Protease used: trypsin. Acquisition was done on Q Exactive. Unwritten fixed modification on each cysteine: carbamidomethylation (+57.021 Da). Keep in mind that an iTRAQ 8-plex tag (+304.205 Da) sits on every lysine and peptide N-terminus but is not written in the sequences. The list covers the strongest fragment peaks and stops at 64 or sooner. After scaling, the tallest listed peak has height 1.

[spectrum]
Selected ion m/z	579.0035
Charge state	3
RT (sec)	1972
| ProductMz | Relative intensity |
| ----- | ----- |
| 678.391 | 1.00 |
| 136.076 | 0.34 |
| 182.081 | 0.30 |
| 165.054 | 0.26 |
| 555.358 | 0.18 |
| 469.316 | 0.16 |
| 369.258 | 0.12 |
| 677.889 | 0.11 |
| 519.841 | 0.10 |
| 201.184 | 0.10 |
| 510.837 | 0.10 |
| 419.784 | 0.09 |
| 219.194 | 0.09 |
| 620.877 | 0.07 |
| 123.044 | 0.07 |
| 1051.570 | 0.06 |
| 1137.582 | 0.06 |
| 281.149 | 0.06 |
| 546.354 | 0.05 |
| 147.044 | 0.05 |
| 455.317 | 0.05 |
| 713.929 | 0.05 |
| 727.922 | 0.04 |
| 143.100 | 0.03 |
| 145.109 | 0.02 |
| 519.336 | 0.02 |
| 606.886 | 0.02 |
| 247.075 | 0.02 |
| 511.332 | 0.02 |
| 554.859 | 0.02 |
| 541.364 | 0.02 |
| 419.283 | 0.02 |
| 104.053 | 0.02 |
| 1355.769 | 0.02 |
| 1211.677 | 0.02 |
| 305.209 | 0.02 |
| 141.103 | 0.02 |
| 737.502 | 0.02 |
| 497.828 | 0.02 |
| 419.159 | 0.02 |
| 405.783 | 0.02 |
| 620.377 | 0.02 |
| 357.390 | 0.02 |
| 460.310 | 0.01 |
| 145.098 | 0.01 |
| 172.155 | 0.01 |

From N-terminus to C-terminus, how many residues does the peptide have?
10 residues long.

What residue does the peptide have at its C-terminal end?
Y, tyrosine.

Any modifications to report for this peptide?
No, none to report.

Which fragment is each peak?
y1 +Y 182.081
y2 +V 281.149
b1 +K 737.502
b1++ 369.258
b2++ +T 419.784
b3++ +V 469.316
b4++ +T 519.841
b5++ +A 555.358
b6++ +M 620.877
b7 +D 1355.769
b7++ 678.391
b8++ +V 727.922
b3-H2O++ 460.310
b4-H2O++ 510.837
b4-NH3++ 511.332
b5-H2O++ 546.354
internal-MD 247.075
internal-TAMD 419.159
immonium M 104.053
immonium Y 136.076
intact tag 305.209

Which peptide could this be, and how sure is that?
KTVTAMDVVY
Certainty: very high
Other contenders: none